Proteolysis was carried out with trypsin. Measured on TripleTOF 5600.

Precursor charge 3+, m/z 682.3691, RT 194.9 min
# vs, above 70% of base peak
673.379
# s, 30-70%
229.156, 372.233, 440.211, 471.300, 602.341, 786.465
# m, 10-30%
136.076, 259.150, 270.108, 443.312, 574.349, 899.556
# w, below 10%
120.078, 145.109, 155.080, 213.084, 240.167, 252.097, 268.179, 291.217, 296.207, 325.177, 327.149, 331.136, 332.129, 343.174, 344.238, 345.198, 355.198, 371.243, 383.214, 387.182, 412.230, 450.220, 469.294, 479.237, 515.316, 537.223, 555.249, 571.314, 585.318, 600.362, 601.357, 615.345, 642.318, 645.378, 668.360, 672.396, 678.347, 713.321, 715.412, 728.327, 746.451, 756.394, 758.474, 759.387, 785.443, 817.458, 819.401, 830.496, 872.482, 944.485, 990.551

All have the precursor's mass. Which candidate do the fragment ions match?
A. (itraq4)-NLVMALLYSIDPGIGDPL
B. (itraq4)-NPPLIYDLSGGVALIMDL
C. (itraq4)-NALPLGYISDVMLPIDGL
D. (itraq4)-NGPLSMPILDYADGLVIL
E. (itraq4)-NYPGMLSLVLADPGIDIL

Answer: A
For the b and y ions, the match counts are 10 for A, 1 for B, 1 for C, 1 for D and 1 for E.

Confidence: very strong
Annotated peaks: 136.076 is immonium Y; 145.109 is whole tag; 155.080 is int PG; 213.084 is int DP; 229.156 is y2; 259.150 is b1; 270.108 is int DPG; 344.238 is a2; 372.233 is b2; 440.211 is int PGIGD; 443.312 is a3; 471.300 is b3; 571.314 is y6; 574.349 is a4; 585.318 is b4-NH3; 602.341 is b4; 668.360 is y7; 673.379 is b5; 758.474 is a6; 786.465 is b6; 899.556 is b7